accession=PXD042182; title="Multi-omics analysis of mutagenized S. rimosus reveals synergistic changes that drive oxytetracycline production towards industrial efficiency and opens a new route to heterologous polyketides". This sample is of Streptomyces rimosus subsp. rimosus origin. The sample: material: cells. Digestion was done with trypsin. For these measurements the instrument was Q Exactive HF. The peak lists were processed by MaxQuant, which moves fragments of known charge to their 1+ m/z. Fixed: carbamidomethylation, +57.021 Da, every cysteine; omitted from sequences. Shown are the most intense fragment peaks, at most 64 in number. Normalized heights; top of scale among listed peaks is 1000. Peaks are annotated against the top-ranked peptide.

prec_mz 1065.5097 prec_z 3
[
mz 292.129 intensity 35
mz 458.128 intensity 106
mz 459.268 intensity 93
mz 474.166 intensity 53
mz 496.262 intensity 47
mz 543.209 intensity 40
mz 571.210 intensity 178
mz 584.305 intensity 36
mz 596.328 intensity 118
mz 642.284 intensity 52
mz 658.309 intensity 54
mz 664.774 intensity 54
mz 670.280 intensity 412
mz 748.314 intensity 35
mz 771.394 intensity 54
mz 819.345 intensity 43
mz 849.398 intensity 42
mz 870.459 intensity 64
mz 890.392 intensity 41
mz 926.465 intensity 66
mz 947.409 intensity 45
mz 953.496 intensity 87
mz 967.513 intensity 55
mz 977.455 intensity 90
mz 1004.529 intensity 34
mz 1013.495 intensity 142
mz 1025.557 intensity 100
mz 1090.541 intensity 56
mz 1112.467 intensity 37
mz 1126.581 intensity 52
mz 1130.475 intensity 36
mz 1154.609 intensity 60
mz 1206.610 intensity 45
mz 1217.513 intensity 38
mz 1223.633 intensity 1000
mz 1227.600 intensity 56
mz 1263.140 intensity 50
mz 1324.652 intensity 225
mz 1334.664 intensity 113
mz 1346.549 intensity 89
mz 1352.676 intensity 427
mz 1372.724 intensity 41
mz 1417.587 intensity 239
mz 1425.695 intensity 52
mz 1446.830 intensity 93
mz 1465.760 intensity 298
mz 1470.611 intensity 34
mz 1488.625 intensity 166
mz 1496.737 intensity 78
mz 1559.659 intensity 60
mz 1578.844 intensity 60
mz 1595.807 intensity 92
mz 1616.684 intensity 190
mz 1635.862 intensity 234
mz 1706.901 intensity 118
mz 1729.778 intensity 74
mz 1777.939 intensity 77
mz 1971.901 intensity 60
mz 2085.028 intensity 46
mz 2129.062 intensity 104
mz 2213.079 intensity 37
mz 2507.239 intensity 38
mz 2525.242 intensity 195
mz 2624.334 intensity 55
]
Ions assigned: 459.27 -> y4, 596.33 -> y5, 926.47 -> y8, 1013.50 -> y9, 1126.58 -> y10, 1223.63 -> y11, 1352.68 -> y12, 1465.76 -> y13, 1578.84 -> y14, 1635.86 -> y15, 1706.90 -> y16, 1777.94 -> y17, 2525.24 -> y24, 2624.33 -> y25, 458.13 -> b3, 571.21 -> b4, 670.28 -> b5, 1130.48 -> b9, 1217.51 -> b10, 1346.55 -> b11, 1417.59 -> b12, 1488.63 -> b13, 1559.66 -> b14, 1616.68 -> b15, 1729.78 -> b16, 1971.90 -> b18, 1206.61 -> y11-17, 1334.66 -> y12-18, 2507.24 -> y24-18, 1112.47 -> b9-18, 664.77 -> b11-18^2, 1470.61 -> b13-18, 977.46 -> b18-18^2, 642.28 -> a5
First choice: CCHLVPESFSEAAAGLIEPLSCAVHGLNR, probability 99%
Mods: only the fixed ones | Molecular formula: C136H216N40O43S3 | Intensity explained: 73% | Bonds covered: 18 of 28 | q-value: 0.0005 | Protein match: 2-deoxy-scyllo-inosamine dehydrogenase (tdh, A0ABY3Z938) | Location: 127-155 | Order taken from the database: C1-H3, P6-F9, C22-V24, G26-R29